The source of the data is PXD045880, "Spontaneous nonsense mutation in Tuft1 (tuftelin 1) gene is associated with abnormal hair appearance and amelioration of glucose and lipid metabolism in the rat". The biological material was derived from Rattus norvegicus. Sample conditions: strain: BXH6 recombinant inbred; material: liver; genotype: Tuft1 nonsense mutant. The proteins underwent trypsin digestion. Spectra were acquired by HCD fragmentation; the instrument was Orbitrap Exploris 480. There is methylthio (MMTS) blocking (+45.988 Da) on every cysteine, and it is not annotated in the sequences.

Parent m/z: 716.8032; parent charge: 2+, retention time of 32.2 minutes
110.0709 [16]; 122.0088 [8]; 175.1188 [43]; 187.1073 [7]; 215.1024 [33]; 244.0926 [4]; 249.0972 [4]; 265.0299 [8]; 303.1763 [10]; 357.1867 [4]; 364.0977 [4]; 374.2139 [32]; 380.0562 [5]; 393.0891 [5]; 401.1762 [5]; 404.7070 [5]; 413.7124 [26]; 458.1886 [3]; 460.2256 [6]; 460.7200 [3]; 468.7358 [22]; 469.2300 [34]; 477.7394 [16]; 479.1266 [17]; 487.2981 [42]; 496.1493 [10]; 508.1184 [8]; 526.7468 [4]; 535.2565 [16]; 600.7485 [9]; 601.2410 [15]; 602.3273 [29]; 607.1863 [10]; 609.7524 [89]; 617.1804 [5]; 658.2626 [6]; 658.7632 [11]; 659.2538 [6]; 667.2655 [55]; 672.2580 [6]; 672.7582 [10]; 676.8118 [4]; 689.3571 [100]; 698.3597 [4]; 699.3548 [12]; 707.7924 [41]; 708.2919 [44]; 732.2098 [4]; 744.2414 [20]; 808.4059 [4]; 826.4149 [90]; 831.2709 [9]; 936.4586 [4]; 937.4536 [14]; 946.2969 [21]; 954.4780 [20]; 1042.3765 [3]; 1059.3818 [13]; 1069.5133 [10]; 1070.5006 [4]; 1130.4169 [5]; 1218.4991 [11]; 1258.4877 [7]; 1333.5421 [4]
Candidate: VDCDQHSDIAQR
Certainty: 99%
Close rivals: none in contention
PTMs: only the fixed ones
Formula: C55H89N19O22S2
Calculated monoisotopic mass: 1431.5871 Da
Matched intensity: 91%
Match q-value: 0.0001
Source protein: Endoplasmic reticulum resident protein 44 (Erp44, A6KJF6)
Position in protein: 90-101
Precursor neutral mass: 1431.592 Da
Identified fragments:
110.0709 [16] <imm(H)>; 122.0088 [8] <n/a>; 175.1188 [43] <y1+>; 187.1073 [7] <a2+>; 215.1024 [33] <b2+>; 244.0926 [4] <int(DQ)>; 249.0972 [4] <n/a>; 265.0299 [8] <int(DC)>; 303.1763 [10] <y2+>; 357.1867 [4] <y3-NH3+>; 364.0977 [4] <b3+>; 374.2139 [32] <y3+>; 380.0562 [5] <int(DCD)>; 393.0891 [5] <int(CDQ)>; 401.1762 [5] <n/a>; 404.7070 [5] <y7-H2O++>; 413.7124 [26] <y7++>; 458.1886 [3] <n/a>; 460.2256 [6] <n/a>; 460.7200 [3] <n/a>; 468.7358 [22] <y8-H2O++>; 469.2300 [34] <y8-NH3++>; 477.7394 [16] <y8++>; 479.1266 [17] <b4+>; 487.2981 [42] <y4+>; 496.1493 [10] <n/a>; 508.1184 [8] <int(DCDQ)>; 526.7468 [4] <y9-NH3++>; 535.2565 [16] <y9++>; 600.7485 [9] <y10-H2O++>; 601.2410 [15] <y10-NH3++>; 602.3273 [29] <y5+>; 607.1863 [10] <b5+>; 609.7524 [89] <y10++>; 617.1804 [5] <n/a>; 658.2626 [6] <y11-H2O++>; 658.7632 [11] <y11-NH3++>; 659.2538 [6] <n/a>; 667.2655 [55] <y11++>; 672.2580 [6] <n/a>; 672.7582 [10] <n/a>; 676.8118 [4] <n/a>; 689.3571 [100] <y6+>; 698.3597 [4] <n/a>; 699.3548 [12] <n/a>; 707.7924 [41] <precursor-H2O++>; 708.2919 [44] <precursor-NH3++>; 732.2098 [4] <n/a>; 744.2414 [20] <b6+>; 808.4059 [4] <y7-H2O+>; 826.4149 [90] <y7+>; 831.2709 [9] <b7+>; 936.4586 [4] <y8-H2O+>; 937.4536 [14] <y8-NH3+>; 946.2969 [21] <b8+>; 954.4780 [20] <y8+>; 1042.3765 [3] <b9-NH3+>; 1059.3818 [13] <b9+>; 1069.5133 [10] <y9+>; 1070.5006 [4] <n/a>; 1130.4169 [5] <b10+>; 1218.4991 [11] <y10+>; 1258.4877 [7] <b11+>; 1333.5421 [4] <y11+>